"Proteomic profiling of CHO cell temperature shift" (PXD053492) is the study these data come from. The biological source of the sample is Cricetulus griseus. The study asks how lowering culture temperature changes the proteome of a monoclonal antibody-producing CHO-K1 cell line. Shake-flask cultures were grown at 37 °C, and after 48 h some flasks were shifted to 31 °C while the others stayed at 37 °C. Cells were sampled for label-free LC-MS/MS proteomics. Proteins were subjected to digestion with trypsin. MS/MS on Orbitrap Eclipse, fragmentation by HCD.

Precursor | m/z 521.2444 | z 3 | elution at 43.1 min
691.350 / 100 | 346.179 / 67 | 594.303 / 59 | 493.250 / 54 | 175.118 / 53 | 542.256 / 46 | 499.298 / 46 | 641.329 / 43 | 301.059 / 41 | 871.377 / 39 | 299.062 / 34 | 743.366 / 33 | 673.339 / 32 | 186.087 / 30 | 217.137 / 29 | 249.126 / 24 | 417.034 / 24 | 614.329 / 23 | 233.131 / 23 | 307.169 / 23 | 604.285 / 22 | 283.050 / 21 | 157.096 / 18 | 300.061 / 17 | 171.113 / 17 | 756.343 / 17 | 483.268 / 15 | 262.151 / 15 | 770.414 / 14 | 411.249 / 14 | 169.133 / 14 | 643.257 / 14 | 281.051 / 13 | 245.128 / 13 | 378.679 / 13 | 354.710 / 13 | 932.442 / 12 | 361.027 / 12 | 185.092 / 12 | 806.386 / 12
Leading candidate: SPKDNVDDPTGNFR
Chance of being right: 99%
Elemental formula: C65H100N20O25
Explained intensity: 50%
Bond coverage: 9 of 13
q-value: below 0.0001
Protein match: Lectin, mannose-binding 2 (Lman2, G3H177)
Peak labels: b3 2+ = 157.096, y1 = 175.118, b2 = 185.092, y6 2+ = 346.179, b7 2+ = 378.679, y4 = 493.250, b5 = 542.256, y5 = 594.303, b6 = 641.329, y6-H2O = 673.339, y6 = 691.350, b7 = 756.343, y7 = 806.386, b8 = 871.377